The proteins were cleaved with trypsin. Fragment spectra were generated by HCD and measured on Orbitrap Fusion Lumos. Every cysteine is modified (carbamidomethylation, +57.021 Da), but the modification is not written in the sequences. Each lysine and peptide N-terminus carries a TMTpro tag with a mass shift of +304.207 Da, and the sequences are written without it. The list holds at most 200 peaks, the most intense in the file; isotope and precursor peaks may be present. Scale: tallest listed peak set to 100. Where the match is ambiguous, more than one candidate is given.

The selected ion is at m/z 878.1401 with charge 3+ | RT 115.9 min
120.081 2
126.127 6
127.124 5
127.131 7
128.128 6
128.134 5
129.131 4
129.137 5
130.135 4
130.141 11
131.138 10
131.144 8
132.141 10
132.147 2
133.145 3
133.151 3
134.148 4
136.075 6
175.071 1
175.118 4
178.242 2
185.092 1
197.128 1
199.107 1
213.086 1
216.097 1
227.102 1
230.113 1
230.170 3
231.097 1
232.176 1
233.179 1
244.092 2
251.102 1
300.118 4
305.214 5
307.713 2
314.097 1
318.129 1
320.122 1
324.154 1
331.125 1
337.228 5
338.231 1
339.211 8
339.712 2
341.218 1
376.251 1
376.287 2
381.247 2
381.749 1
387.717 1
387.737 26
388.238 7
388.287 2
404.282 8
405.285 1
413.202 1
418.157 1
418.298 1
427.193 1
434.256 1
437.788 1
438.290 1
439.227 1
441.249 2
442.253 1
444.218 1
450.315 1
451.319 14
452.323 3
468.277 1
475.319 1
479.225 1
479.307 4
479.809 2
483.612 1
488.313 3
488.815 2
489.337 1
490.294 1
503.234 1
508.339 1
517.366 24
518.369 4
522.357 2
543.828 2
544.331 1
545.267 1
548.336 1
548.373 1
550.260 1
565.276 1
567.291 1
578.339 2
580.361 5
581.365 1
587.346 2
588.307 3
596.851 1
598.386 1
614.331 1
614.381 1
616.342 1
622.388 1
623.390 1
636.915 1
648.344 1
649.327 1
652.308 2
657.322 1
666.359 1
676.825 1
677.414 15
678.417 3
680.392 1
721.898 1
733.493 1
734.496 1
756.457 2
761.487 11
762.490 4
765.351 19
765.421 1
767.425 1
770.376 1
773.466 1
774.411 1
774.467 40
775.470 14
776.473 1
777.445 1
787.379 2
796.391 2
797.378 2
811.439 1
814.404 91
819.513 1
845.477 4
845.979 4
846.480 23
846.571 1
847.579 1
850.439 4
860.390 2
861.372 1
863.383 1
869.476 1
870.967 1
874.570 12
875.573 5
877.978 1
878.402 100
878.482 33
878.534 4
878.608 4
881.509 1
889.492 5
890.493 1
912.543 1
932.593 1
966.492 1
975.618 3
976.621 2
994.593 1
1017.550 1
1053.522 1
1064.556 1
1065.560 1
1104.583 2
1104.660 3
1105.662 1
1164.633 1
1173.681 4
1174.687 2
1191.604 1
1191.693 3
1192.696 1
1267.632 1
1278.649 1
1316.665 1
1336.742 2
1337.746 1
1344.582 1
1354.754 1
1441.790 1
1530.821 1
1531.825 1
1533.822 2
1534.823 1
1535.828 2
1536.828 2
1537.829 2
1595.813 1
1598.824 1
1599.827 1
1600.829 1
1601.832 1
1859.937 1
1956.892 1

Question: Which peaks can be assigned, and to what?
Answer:
ion	m/z
y1	451.319
y2	580.361
y3	677.414
y3^2	339.211
y4	774.467
y4^2	387.737
y5	889.492
y6	1017.550
y7	1104.583
y8	1191.604
y9	1278.649
b1	404.282
b2	517.366
b4	761.487
b5	874.570
b6	975.618
b7	1104.660
b8	1191.693
b9	1354.754
b10	1441.790
y4-H2O	756.457
b8-H2O	1173.681
b9-H2O	1336.742
a1	376.287
a4	733.493
a5	846.571
internal-SS	175.071
internal-DP-CO	185.092
internal-PE-CO	199.107
internal-DP	213.086
internal-SQ	216.097
internal-PE	227.102
internal-TE	231.097
internal-QD	244.092
internal-SY	251.102
internal-TES-H2O	300.118
internal-TES	318.129
internal-PPE	324.154
internal-SQD	331.125
internal-SSQD	418.157
imm F	120.081
imm Y	136.075
cleaved tag	305.214
reporter ion	126.127
reporter ion	127.124
reporter ion	127.131
reporter ion	128.128
reporter ion	128.134
reporter ion	129.131
reporter ion	129.137
reporter ion	130.135
reporter ion	130.141
reporter ion	131.138
reporter ion	131.144
reporter ion	132.141
reporter ion	132.147
reporter ion	133.145
reporter ion	133.151
reporter ion	134.148
y3^2 13C	339.712
y4^2 13C	388.238
b1 13C	405.285
y1 13C	452.323
b2 13C	518.369
y2 13C	581.365
y3 13C	678.417
a4 13C	734.496
b4 13C	762.490
y4 13C	775.470
y4 13C2	776.473
a5 13C	847.579
b5 13C	875.573
y5 13C	890.493
b6 13C	976.621
b7 13C	1105.662
b8-H2O 13C	1174.687
b8 13C	1192.696
b9-H2O 13C	1337.746

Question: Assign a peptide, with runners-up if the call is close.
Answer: VIPFLTESYSSSQDPPEK
Confidence: high, 99%
Lower-ranked matches: -

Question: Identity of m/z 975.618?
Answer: m/z 975.618 is b6: the first 6 residues (VIPFLT), charge 1+.

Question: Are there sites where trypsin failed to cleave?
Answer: None were missed.

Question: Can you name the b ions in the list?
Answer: b1, b2, b4, b5, b6, b7, b8, b9 and b10.